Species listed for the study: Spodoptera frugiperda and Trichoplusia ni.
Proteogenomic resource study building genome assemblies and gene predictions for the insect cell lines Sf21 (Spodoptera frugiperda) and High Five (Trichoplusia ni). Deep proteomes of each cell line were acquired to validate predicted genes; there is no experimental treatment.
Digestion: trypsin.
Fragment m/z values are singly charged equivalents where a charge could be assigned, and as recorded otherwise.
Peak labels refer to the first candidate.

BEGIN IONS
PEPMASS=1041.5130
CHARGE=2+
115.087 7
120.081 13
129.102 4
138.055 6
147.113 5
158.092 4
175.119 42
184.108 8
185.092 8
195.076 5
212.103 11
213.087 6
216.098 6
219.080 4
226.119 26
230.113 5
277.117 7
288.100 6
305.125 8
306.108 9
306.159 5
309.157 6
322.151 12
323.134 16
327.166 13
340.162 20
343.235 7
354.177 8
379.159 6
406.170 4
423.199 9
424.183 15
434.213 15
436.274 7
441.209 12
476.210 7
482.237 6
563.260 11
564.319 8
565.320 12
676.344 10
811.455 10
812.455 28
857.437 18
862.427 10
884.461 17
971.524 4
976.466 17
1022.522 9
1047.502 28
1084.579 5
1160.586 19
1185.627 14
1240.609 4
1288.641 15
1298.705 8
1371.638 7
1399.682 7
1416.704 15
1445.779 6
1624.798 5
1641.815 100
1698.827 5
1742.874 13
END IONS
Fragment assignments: 175.119: y1 +R, 306.159: y2 +M, 434.213: y3 +Q, 563.260: y4 +E, 676.344: y5 +L, 862.427: y6 +W, 976.466: y7 +N, 1047.502: y8 +A, 1160.586: y9 +L, 1288.641: y10 +Q, 1416.704: y11 +Q, 1641.815: y13 +PQ, 1742.874: y14 +T, 212.103: b2 +NP, 340.162: b3 +Q, 441.209: b4 +T, 158.092: y1-NH3, 1399.682: y11-NH3, 1624.798: y13-NH3, 195.076: b2-NH3, 322.151: b3-H2O, 323.134: b3-NH3, 423.199: b4-H2O, 424.183: b4-NH3, 184.108: a2, 226.119: int. PQ, 230.113: int. QT, 309.157: int. PQT-H2O, 327.166: int. PQT, 354.177: int. PQQ, 482.237: int. PQQQ
Call: NPQTPQQQLANWLEQMR
How sure: secure, 99%
Close rivals: n/a
Modified residues: none; Elemental formula: C89H140N28O28S; Calculated monoisotopic mass: 2081.0113 Da; Error: +0.1 ppm; Matched intensity: 64%; Bond coverage: 14 of 16; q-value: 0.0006; Measured neutral mass: 2081.011 Da; Stretches of unproven order: N1-P2, P5-Q6